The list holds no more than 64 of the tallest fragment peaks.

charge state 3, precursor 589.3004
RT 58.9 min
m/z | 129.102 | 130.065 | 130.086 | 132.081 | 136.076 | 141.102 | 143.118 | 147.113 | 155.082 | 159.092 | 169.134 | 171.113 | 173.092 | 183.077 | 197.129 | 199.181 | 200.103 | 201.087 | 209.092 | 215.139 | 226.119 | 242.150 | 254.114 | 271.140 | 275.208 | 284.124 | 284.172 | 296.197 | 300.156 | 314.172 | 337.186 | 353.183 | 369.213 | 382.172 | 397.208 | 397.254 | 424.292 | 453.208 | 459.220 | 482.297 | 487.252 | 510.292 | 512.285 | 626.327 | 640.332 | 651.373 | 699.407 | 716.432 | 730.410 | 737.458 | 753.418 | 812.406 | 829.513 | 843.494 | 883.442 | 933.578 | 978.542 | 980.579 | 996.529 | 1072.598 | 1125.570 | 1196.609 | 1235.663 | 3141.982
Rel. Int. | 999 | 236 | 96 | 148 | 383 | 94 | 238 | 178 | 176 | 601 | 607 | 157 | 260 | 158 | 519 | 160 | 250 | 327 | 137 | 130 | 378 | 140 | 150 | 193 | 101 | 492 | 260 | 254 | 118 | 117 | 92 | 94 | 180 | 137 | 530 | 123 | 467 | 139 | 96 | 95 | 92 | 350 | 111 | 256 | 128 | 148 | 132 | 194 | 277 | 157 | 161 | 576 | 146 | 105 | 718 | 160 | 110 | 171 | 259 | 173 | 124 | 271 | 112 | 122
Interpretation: EAAQAVAELAWNDLHK
Reliability: 99%
Matched intensity: 42%; Precursor neutral mass: 1764.879 Da; Order not fixed by the main ion series: E1-A2, A3-V6, L9-A10
Assigned peaks: y1-H2O (129.102), parent 2+ (883.442), immonium W (159.092), y6 (812.406), b2 (201.087), y10 (1196.609), y2 (284.172), a2 (173.092), y8 (996.529), y5 (626.327), AAQ internal (271.140), y1 (147.113), b2-H2O (183.077), b3-H2O (254.114), AVA internal (242.150), b5-H2O (453.208), b4-H2O (382.172), y9 (1125.570), y3 (397.254), VAE internal (300.156), AEL internal (314.172), y4 (512.285), y1-NH3 (130.086)

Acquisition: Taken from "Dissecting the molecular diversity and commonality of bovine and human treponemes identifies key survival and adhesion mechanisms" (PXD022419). Experimental condition: organism: Treponema phagedenis; material: cell pellet. Proteolytic enzyme: trypsin. Instrument of acquisition: Q Exactive.